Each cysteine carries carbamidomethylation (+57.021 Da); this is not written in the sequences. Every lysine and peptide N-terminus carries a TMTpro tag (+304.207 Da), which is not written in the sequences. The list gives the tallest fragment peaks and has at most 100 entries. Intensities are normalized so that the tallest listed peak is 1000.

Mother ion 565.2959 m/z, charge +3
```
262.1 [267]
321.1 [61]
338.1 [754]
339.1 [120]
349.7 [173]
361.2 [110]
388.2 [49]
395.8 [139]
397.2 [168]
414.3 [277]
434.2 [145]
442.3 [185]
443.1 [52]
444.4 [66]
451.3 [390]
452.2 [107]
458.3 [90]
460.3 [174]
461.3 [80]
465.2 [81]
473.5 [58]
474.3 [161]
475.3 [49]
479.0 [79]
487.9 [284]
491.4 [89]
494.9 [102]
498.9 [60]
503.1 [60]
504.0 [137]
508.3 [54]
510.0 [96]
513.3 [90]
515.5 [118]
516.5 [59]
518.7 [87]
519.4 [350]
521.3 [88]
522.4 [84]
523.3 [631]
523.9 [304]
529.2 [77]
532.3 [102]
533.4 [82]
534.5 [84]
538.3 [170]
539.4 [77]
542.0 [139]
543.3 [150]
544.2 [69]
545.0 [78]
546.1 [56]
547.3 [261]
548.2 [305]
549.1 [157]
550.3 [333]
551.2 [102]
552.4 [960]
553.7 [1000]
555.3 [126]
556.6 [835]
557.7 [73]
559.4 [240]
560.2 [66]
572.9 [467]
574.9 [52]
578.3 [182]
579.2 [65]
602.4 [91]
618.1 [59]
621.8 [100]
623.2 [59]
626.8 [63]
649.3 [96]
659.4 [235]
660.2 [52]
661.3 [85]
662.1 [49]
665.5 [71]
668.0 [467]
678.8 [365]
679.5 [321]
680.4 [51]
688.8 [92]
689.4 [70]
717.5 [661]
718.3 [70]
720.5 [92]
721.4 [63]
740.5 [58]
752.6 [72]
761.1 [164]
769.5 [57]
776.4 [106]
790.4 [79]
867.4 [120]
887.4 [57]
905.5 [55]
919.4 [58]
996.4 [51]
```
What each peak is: 338.1 = y2; 550.3 = y4; 649.3 = y5; 720.5 = y6; 867.4 = y7; 434.2 = y7(2+); 996.4 = y8; 498.9 = y8(2+); 626.8 = y10(2+); 442.3 = b1; 349.7 = b3(2+); 487.9 = b5(2+); 523.3 = b6(2+); 572.9 = b7(2+); 678.8 = b9(2+); 321.1 = y2-NH3; 532.3 = y4-H2O; 552.4 = b2-H2O; 414.3 = a1 or b4(2+); 559.4 = precursor-H2O(3+); 443.1 = b1+i; 551.2 = y4+i
Peptide: HQQEFAVPDYR
Confidence in the match: confident, 99%
Alternative assignments: none in contention
Modifications: only the fixed ones; Monoisotopic mass: 1692.8545 Da; Precursor mass error: +6.7 ppm; Bonds covered: 7 of 10; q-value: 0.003; Organism: Homo sapiens; Neutral mass: 1692.866 Da

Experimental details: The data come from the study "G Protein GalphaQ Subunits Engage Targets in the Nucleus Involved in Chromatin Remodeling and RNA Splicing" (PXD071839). Taxon: Homo sapiens. Experimental condition: strain: HEK293A; material: cells; extract: streptavidin pulldown of biotinylated proteins; multiplexed conditions: Galphaq(Q209L)-TurboID, Galphaq(wild type)-TurboID, TurboID-CaaX control. Proteins were proteolysed with trypsin. The instrument in this experiment was Orbitrap Fusion; ions were fragmented by CID. Fragments were measured at unit resolution, so match them within 0.5 m/z.